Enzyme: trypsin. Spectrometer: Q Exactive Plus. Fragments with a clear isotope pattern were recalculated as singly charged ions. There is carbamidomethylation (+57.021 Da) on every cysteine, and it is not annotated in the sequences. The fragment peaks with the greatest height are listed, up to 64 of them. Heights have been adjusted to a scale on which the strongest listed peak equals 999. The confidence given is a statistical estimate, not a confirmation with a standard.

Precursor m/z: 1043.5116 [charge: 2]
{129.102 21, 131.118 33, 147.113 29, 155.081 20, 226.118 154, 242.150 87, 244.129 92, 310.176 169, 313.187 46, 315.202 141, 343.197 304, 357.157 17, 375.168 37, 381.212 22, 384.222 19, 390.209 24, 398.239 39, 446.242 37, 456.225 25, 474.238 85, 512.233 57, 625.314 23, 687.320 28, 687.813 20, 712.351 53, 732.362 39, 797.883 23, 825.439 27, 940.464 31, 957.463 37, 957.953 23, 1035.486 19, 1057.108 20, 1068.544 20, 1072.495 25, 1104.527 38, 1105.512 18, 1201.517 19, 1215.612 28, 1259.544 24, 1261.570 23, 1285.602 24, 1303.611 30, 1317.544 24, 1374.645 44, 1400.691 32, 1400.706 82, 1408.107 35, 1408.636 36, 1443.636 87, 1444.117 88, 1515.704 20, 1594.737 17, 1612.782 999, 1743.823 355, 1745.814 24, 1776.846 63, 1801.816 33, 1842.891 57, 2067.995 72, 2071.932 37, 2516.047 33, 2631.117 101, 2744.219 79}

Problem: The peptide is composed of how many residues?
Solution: A total of 19 residues.

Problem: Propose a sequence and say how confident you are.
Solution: ATAVMPDGQFKDISLSDYK
Confidence in the match: 99%

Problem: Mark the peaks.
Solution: 129.102: y_1-H2O; 147.113: y_1; 155.081: b_2-H2O; 226.118: b_3-H2O; 244.129: b_3; 310.176: y_2; 315.202: a_4; 343.197: b_4; 446.242: a_5; 456.225: b_5-H2O; 474.238: b_5; 512.233: y_4; 625.314: y_5; 712.351: y_6; 797.883: y_14-H2O++; 825.439: y_7; 940.464: y_8; 957.463: y_17++; 1068.544: y_9; 1215.612: y_10; 1400.706: y_12; 1612.782: y_14; 1743.823: y_15; 1776.846: b_17; 1842.891: y_16